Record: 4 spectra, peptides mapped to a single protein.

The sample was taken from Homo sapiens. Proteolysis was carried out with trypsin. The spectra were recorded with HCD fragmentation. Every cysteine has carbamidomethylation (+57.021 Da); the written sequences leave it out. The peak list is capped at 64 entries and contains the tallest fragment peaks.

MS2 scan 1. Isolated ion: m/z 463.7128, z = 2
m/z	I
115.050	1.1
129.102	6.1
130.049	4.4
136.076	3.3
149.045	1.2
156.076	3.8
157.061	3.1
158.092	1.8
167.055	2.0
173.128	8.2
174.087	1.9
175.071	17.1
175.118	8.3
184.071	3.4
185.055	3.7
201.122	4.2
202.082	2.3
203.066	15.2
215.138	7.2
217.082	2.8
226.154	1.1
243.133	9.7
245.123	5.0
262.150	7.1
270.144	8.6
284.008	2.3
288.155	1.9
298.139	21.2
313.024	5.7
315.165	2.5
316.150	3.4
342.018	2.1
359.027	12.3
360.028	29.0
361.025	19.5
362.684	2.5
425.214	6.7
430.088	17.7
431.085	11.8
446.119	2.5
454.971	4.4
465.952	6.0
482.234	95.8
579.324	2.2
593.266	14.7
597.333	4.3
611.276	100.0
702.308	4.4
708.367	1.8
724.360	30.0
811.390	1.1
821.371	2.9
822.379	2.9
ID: N(+0.98)SLEGYSR
Posterior probability: 0.99
Explained peaks: 175.118 is y1, 262.150 is y2, 425.214 is y3, 482.234 is y4, 611.276 is y5, 724.360 is y6, 362.684 is y6^2, 811.390 is y7, 203.066 is b2, 316.150 is b3, 158.092 is y1-17, 245.123 is y2-17, 593.266 is y5-18, 185.055 is b2-18, 298.139 is b3-18, 175.071 is a2, 288.155 is a3, 173.128 is SL-28 internal, 201.122 is SL internal, 215.138 is LE-28 internal, 243.133 is LE internal, 136.076 is Imm-Y

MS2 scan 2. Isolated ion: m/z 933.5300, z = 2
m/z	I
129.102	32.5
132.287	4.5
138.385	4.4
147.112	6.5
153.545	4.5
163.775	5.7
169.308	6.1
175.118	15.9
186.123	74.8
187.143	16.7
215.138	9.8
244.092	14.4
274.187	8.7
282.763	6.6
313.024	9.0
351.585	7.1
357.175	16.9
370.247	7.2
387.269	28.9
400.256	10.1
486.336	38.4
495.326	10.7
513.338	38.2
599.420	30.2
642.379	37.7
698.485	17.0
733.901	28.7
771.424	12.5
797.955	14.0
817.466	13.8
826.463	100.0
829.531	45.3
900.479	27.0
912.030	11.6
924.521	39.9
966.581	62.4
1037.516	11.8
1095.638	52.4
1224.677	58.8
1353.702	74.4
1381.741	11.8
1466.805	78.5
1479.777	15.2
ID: TLGKLEEEHMVIVIVR
Posterior probability: 0.99
Explained peaks: 175.118 is y1, 274.187 is y2, 387.269 is y3, 486.336 is y4, 599.420 is y5, 698.485 is y6, 829.531 is y7, 966.581 is y8, 1095.638 is y9, 1224.677 is y10, 1353.702 is y11, 1466.805 is y12, 733.901 is y12^2, 797.955 is y13^2, 826.463 is y14^2, 215.138 is b2, 400.256 is b4, 513.338 is b5, 642.379 is b6, 771.424 is b7, 900.479 is b8, 1037.516 is b9, 1479.777 is b13, 370.247 is y3-17, 817.466 is y14-18^2, 495.326 is b5-18, 187.143 is a2, 924.521 is prec-18^2, 186.123 is GK internal

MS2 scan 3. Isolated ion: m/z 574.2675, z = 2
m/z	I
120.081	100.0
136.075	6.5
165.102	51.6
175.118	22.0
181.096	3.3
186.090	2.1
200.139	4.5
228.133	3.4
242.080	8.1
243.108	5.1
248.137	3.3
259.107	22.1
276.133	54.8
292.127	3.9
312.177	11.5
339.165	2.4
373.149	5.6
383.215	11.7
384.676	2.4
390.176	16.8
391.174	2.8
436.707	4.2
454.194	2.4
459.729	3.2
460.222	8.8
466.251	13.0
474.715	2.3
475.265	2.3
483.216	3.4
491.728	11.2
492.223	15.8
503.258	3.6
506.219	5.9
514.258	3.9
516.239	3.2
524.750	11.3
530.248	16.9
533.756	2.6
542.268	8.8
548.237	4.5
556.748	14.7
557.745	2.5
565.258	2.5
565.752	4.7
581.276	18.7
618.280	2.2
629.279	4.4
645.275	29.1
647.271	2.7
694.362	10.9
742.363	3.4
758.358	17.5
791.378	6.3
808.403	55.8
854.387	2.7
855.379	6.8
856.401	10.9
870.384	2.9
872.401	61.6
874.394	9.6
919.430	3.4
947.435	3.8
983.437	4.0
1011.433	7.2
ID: FQNLDM(+15.99)AHR
Posterior probability: 0.99
Explained peaks: 175.118 is y1, 312.177 is y2, 383.215 is y3, 530.248 is y4, 645.275 is y5, 758.358 is y6, 872.401 is y7, 436.707 is y7^2, 276.133 is b2, 390.176 is b3, 503.258 is b4, 618.280 is b5, 466.251 is y4-64, 581.276 is y5-64, 694.362 is y6-64, 808.403 is y7-64, 854.387 is y7-18, 855.379 is y7-17, 983.437 is y8-17, 491.728 is y8-18^2, 492.223 is y8-17^2, 259.107 is b2-17, 373.149 is b3-17, 248.137 is a2, 475.265 is a4, 542.268 is prec-64^2, 565.258 is prec-18^2, 565.752 is prec-17^2, 200.139 is NL-28 internal, 228.133 is NL internal, 243.108 is QN internal, 120.081 is Imm-F

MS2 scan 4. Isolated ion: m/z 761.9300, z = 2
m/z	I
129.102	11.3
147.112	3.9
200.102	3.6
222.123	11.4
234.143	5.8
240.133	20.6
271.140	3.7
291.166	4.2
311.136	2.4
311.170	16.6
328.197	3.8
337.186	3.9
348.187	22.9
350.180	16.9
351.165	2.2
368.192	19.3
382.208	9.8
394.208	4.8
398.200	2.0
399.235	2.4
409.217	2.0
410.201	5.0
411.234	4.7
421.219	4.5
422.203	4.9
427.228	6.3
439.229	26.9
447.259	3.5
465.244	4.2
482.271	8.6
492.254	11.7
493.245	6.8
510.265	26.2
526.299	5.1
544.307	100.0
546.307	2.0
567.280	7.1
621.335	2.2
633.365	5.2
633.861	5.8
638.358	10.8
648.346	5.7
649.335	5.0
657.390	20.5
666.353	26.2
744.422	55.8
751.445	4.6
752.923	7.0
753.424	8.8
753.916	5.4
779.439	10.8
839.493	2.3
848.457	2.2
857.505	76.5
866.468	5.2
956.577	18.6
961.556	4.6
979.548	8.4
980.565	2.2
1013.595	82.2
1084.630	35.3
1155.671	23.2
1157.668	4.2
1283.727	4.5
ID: (-17.03)-QKQAAGVISLPVGGSK
Posterior probability: 0.99
Explained peaks: 147.112 is y1, 234.143 is y2, 291.166 is y3, 348.187 is y4, 447.259 is y5, 544.307 is y6, 657.390 is y7, 744.422 is y8, 857.505 is y9, 956.577 is y10, 1013.595 is y11, 1084.630 is y12, 1155.671 is y13, 1283.727 is y14, 240.133 is b2, 368.192 is b3, 439.229 is b4, 510.265 is b5, 666.353 is b7, 779.439 is b8, 866.468 is b9, 979.548 is b10, 129.102 is y1-18, 526.299 is y6-18, 839.493 is y9-18, 633.365 is y14-18^2, 222.123 is b2-18, 350.180 is b3-18, 351.165 is b3-17, 421.219 is b4-18, 422.203 is b4-17, 492.254 is b5-18, 648.346 is b7-18, 848.457 is b9-18, 1157.668 is b12-18, 411.234 is a4, 482.271 is a5, 638.358 is a7, 751.445 is a8, 752.923 is prec-18^2, 753.424 is prec-17^2, 200.102 is QA internal, 271.140 is QAA internal, 311.170 is PVGG internal, 328.197 is KQA internal, 398.200 is PVGGS internal, 399.235 is KQAA internal, 633.861 is y14-18^2 iso1

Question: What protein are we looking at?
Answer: Putative RNA-binding protein 15B (RBM15B, Q8NDT2).

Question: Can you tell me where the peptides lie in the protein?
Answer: FQNLDMAHR (384-392), NSLEGYSR (561-568), QKQAAGVISLPVGGSK (830-845), TLGKLEEEHMVIVIVR (872-887).

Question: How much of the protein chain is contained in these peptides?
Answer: The peptides include 49 of the 890 residues of the protein (6%).